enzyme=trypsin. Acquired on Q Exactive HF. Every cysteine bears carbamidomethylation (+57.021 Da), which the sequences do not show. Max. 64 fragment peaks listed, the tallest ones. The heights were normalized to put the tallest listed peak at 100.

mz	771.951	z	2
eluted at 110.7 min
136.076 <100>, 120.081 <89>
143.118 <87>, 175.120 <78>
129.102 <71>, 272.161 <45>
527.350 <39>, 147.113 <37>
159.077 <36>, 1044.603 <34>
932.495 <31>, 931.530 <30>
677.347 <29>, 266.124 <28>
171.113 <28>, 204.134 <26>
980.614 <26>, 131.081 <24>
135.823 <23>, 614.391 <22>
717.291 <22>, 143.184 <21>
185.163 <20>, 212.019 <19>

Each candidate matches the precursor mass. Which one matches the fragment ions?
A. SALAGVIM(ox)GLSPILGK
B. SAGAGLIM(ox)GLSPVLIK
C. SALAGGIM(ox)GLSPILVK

A, that is, SALAGVIM(ox)GLSPILGK.

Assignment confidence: 0.99
Labelled peaks: 129.102 (y1-H2O), 131.081 (a2), 147.113 (y1), 159.077 (b2), 204.134 (y2), 272.161 (b3), 527.350 (y5), 614.391 (y6), 931.530 (y9), 980.614 (y10-CH4SO), 1044.603 (y10)